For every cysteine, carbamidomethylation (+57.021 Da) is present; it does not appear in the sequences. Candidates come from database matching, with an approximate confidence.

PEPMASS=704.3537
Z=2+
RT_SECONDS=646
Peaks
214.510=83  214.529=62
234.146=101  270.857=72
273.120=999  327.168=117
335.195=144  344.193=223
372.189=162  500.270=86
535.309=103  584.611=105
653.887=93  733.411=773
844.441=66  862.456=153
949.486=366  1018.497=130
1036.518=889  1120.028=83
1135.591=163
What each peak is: y2 at 234.146; y3 at 335.195; y4 at 535.309; y6 at 733.411; y7 at 862.456; y8 at 949.486; y9 at 1036.518; y10 at 1135.591; b3 at 273.120; b4 at 372.189; y7-H2O at 844.441; a4 at 344.193; internal PTK[Lactyl]T at 500.270
Peptide: TGNVSSEPTK[Lactyl]TSK, probability 0.90
PTMs: lactylation on K10 | Intensity explained: 85% | Bond coverage: 8 of 12 | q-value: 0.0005 | From protein: HMG box transcription factor BBX (BBX, Q8WY36) | Position in protein: 722-734 | Organism: Homo sapiens | Measured neutral mass: 1406.693 Da

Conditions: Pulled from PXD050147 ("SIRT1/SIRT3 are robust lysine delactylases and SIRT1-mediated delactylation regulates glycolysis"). Source species: Homo sapiens. Enzyme used for proteolysis: trypsin. The instrument in this experiment was Q Exactive HF; ions were fragmented by HCD.